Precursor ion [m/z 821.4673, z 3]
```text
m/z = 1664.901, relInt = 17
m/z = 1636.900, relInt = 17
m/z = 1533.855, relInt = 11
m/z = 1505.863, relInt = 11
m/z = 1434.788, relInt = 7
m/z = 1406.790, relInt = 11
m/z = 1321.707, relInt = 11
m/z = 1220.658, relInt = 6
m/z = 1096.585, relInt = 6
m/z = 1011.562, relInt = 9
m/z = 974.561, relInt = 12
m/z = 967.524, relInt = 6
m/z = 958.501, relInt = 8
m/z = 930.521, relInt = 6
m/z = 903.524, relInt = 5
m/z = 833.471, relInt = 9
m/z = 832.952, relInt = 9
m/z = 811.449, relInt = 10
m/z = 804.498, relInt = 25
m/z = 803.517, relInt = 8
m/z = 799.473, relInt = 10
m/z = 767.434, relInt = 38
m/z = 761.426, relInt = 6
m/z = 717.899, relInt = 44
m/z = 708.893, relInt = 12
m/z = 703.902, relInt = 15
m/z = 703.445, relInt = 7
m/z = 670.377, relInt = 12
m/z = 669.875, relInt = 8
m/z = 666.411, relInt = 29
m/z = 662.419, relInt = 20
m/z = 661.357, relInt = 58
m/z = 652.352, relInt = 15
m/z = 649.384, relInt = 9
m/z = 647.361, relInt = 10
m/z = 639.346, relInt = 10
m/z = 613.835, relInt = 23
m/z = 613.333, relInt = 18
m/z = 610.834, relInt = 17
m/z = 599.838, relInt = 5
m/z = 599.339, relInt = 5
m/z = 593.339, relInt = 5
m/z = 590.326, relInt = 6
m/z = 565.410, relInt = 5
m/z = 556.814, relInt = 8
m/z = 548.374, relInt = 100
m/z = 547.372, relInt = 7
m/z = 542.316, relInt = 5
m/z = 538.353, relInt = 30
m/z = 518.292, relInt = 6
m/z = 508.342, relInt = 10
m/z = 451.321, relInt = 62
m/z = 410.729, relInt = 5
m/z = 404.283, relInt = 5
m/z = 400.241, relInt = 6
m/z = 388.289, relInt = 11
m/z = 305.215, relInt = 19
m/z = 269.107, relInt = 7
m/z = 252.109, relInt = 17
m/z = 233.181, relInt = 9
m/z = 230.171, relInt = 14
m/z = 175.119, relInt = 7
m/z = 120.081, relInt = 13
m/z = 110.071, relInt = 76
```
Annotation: 451.321: y1, 508.342: y2, 811.449: y5, 1011.562: y7, 404.283: b1, 903.524: b6, 974.561: b7, 613.333: b9++, 669.875: b10++, 661.357: b10-NH3++, 717.899: b11-NH3++, 761.426: b12-NH3++, 110.071: imm. H, 305.215: intact tag, 613.835: b9++ isotope, 670.377: b10++ isotope
Leading candidate: [TMTpro]-VVGTQNAHNLISISTDGK[TMTpro]
ID confidence: confident
Alternatives: n/a
Modified residues: a TMTpro tag on the N-terminus and a TMTpro tag on K18; Elemental formula: C94[13C]14H182N26[15N]4O34; Mass error: +0.6 ppm; Matched intensity: 37%; Cleavages seen: 9 of 17; From protein: Cytoplasmic dynein 1 intermediate chain 2 (DYNC1I2, Q13409); Position in protein: 389-406; Species: Homo sapiens; Termini: one end was not made by the enzyme; Stretches of unproven order: V2-N6, H8-N9, S12-I13, S14-D16

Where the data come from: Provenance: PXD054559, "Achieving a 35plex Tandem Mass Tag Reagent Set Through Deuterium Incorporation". Biological source: Homo sapiens. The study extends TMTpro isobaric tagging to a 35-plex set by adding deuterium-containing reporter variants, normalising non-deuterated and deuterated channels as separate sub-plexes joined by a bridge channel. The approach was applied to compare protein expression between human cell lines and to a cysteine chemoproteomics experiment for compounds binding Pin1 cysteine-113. Conditions of this sample: material: cells. Digestion enzyme: trypsin. Dissociation method: HCD.